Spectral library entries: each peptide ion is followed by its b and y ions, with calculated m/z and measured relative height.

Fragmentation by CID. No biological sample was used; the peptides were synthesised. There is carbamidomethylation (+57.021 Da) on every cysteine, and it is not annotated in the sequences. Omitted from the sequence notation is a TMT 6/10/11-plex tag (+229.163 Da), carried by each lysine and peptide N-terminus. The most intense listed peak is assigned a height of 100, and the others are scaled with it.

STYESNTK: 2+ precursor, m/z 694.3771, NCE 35
<peaks>
* [317.202, 19] (b1)
* [376.276, 43] (y1)
* [418.250, 24] (b2)
* [477.323, 49] (y2)
* [536.280, 14] (y7++)
* [581.313, 24] (b3)
* [591.366, 38] (y3)
* [678.398, 100] (y4)
* [710.356, 70] (b4)
* [797.388, 24] (b5)
* [807.441, 38] (y5)
* [911.431, 24] (b6)
* [970.504, 49] (y6)
* [1012.478, 35] (b7)
* [1071.552, 49] (y7)
</peaks>

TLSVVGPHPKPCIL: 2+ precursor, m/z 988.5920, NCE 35
<peaks>
* [331.218, 3] (b1)
* [444.302, 8] (b2)
* [502.269, 5] (y4)
* [531.334, 32] (b3)
* [547.323, 2] (y7++)
* [595.849, 1] (y8++)
* [624.360, 1] (y9++)
* [630.402, 32] (b4)
* [673.894, 3] (y10++)
* [723.429, 3] (y11++)
* [729.471, 56] (b5)
* [737.961, 70] (b10++)
* [766.945, 2] (y12++)
* [786.492, 31] (b6)
* [823.487, 5] (y13++)
* [859.527, 4] (y5)
* [883.545, 3] (b7)
* [923.045, 33] (b13++)
* [956.580, 100] (y6)
* [1020.604, 42] (b8)
* [1093.639, 8] (y7)
* [1117.657, 3] (b9)
* [1190.692, 21] (y8)
* [1247.713, 34] (y9)
* [1346.782, 22] (y10)
* [1445.850, 5] (y11)
* [1474.915, 10] (b10)
* [1532.882, 6] (y12)
* [1645.966, 2] (y13)
</peaks>

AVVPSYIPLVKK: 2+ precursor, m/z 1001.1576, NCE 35
<peaks>
* [301.207, 11] (b1)
* [376.276, 24] (y1)
* [400.276, 38] (b2)
* [499.344, 55] (b3)
* [578.415, 1] (y6++)
* [683.429, 3] (b5)
* [733.534, 16] (y2)
* [751.989, 19] (y9++)
* [801.523, 8] (y10++)
* [813.523, 9] (b11++)
* [832.602, 6] (y3)
* [846.492, 18] (b6)
* [851.058, 3] (y11++)
* [945.686, 3] (y4)
* [959.576, 29] (b7)
* [1042.739, 70] (y5)
* [1155.823, 14] (y6)
* [1169.713, 3] (b9)
* [1268.782, 4] (b10)
* [1318.886, 5] (y7)
* [1405.918, 4] (y8)
* [1502.971, 100] (y9)
* [1602.039, 13] (y10)
* [1626.039, 2] (b11)
* [1701.108, 3] (y11)
</peaks>

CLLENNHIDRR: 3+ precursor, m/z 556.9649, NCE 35
<peaks>
* [166.114, 2] (y2++)
* [175.119, 10] (y1)
* [331.220, 21] (y2)
* [348.699, 2] (y5++)
* [390.201, 2] (b1)
* [405.720, 2] (y6++)
* [446.247, 5] (y3)
* [462.742, 17] (y7++)
* [503.285, 31] (b2)
* [527.263, 21] (y8++)
* [583.805, 5] (y9++)
* [612.324, 5] (b8++)
* [616.369, 10] (b3)
* [640.347, 5] (y10++)
* [669.837, 100] (b9++)
* [696.390, 2] (y5)
* [745.412, 14] (b4)
* [747.888, 26] (b10++)
* [859.455, 2] (b5)
* [973.497, 5] (b6)
* [1338.667, 2] (b9)
</peaks>

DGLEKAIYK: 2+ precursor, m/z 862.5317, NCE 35
<peaks>
* [345.197, 3] (b1)
* [376.276, 11] (y1)
* [402.219, 2] (b2)
* [515.303, 2] (b3)
* [536.824, 2] (b6++)
* [539.339, 11] (y2)
* [540.863, 8] (y5++)
* [593.366, 4] (b7++)
* [605.384, 1] (y6++)
* [644.345, 6] (b4)
* [652.423, 6] (y3)
* [661.926, 3] (y7++)
* [674.897, 7] (b8++)
* [690.437, 100] (y8++)
* [723.460, 7] (y4)
* [1001.603, 5] (b5)
* [1072.640, 7] (b6)
* [1080.718, 7] (y5)
* [1185.724, 9] (b7)
* [1209.761, 3] (y6)
* [1322.845, 1] (y7)
* [1348.788, 7] (b8)
* [1379.866, 6] (y8)
</peaks>

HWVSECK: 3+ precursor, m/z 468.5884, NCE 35
<peaks>
* [188.642, 3] (y1++)
* [268.657, 27] (y2++)
* [277.158, 38] (b2++)
* [326.692, 57] (b3++)
* [333.178, 5] (y3++)
* [367.229, 41] (b1)
* [370.208, 32] (b4++)
* [376.276, 100] (y1)
* [426.228, 62] (y5++)
* [434.729, 62] (b5++)
* [514.745, 14] (b6++)
* [519.268, 8] (y6++)
* [536.306, 92] (y2)
* [553.308, 38] (b2)
* [652.377, 70] (b3)
* [665.349, 24] (y3)
* [739.409, 11] (b4)
* [752.381, 76] (y4)
* [868.451, 5] (b5)
</peaks>

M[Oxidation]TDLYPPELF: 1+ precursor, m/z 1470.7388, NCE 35
<peaks>
* [593.280, 12] (b3)
* [602.318, 18] (y5)
* [706.364, 16] (b4)
* [765.382, 2] (y6)
* [869.428, 100] (b5)
* [966.480, 4] (b6)
* [1192.576, 11] (b8)
* [1305.660, 25] (b9)
</peaks>

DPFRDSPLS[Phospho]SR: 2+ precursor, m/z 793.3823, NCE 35
<peaks>
* [262.151, 2] (y2)
* [345.197, 38] (b1)
* [429.149, 1] (y3)
* [542.233, 2] (y4)
* [572.761, 100] (y9++)
* [589.318, 4] (b3)
* [621.287, 11] (y10++)
* [639.286, 3] (y5)
* [662.810, 1] (b9++)
* [706.326, 3] (b10++)
* [726.318, 32] (y6)
* [841.345, 2] (y7)
* [860.446, 57] (b5)
* [947.478, 5] (b6)
* [997.446, 2] (y8)
* [1144.515, 10] (y9)
* [1157.615, 2] (b8)
* [1241.567, 32] (y10)
* [1411.646, 2] (b10)
</peaks>

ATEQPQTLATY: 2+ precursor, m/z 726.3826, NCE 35
<peaks>
* [283.129, 23] (y2)
* [301.207, 19] (b1)
* [354.166, 26] (y3)
* [467.250, 6] (y4)
* [531.298, 6] (b3)
* [568.298, 13] (y5)
* [659.356, 45] (b4)
* [696.356, 6] (y6)
* [793.409, 29] (y7)
* [884.468, 19] (b6)
* [921.468, 6] (y8)
* [985.515, 19] (b7)
* [1098.599, 100] (b8)
* [1151.558, 6] (y10)
* [1169.636, 52] (b9)
</peaks>

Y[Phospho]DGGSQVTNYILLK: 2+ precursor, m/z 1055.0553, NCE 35
<peaks>
* [376.276, 36] (y1)
* [473.200, 11] (b1)
* [489.360, 21] (y2)
* [547.345, 1] (y7++)
* [588.227, 52] (b2)
* [602.444, 25] (y3)
* [645.248, 4] (b3)
* [702.270, 6] (b4)
* [704.424, 5] (y10++)
* [715.528, 13] (y4)
* [761.446, 3] (y12++)
* [789.302, 3] (b5)
* [818.959, 2] (y13++)
* [878.591, 17] (y5)
* [917.360, 11] (b6)
* [992.634, 38] (y6)
* [1016.429, 100] (b7)
* [1093.682, 20] (y7)
* [1117.476, 4] (b8)
* [1192.750, 9] (y8)
* [1231.519, 8] (b9)
* [1320.809, 5] (y9)
* [1394.583, 9] (b10)
* [1407.841, 5] (y10)
* [1464.862, 5] (y11)
* [1507.667, 16] (b11)
* [1521.884, 30] (y12)
* [1620.751, 9] (b12)
* [1636.911, 11] (y13)
* [1733.835, 12] (b13)
</peaks>

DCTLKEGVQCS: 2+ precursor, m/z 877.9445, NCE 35
<peaks>
* [266.081, 2] (y2)
* [345.197, 16] (b1)
* [394.139, 3] (y3)
* [505.228, 6] (b2)
* [538.812, 16] (b5++)
* [550.229, 1] (y5)
* [603.334, 47] (b6++)
* [606.275, 8] (b3)
* [631.844, 41] (b7++)
* [679.272, 2] (y6)
* [681.379, 54] (b8++)
* [719.360, 11] (b4)
* [745.408, 100] (b9++)
* [825.423, 61] (b10++)
* [1036.529, 14] (y7)
* [1076.617, 10] (b5)
* [1149.614, 6] (y8)
* [1205.660, 9] (b6)
* [1250.661, 6] (y9)
* [1262.682, 6] (b7)
* [1361.750, 12] (b8)
* [1410.692, 13] (y10)
* [1489.808, 3] (b9)
</peaks>

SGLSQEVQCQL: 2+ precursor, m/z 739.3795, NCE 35
<peaks>
* [260.160, 5] (y2)
* [317.202, 6] (b1)
* [374.224, 1] (b2)
* [420.191, 25] (y3)
* [487.308, 26] (b3)
* [548.250, 40] (y4)
* [574.340, 12] (b4)
* [647.318, 14] (y5)
* [702.398, 21] (b5)
* [776.361, 13] (y6)
* [831.441, 28] (b6)
* [904.419, 5] (y7)
* [930.509, 100] (b7)
* [991.451, 20] (y8)
* [1058.568, 82] (b8)
* [1104.535, 1] (y9)
* [1161.557, 11] (y10)
* [1218.599, 21] (b9)
</peaks>